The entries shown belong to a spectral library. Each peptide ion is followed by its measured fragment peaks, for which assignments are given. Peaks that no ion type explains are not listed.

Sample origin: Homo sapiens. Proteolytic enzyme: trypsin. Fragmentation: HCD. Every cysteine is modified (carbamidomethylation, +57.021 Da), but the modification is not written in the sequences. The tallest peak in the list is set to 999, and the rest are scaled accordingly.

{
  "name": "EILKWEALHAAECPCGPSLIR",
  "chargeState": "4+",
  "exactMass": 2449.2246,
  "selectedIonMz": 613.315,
  "x": [110.072, 133.043, 175.118, 215.139, 243.133, 293.189, 401.284, 427.230, 488.317, 560.810, 585.371, 642.392, 687.363, 696.366, 776.388, 802.423],
  "abundance": [463, 350, 363, 430, 242, 308, 176, 499, 404, 97, 782, 999, 104, 386, 159, 302],
  "label": ["immonium H", "immonium C(cam)", "y1", "a2", "b2", "y5^2", "y3", "b7-17^2", "y4", "b9^2", "y5", "y6", "b12-18^2", "b12^2", "b13^2", "y7"]
}
Match confidence: 0.99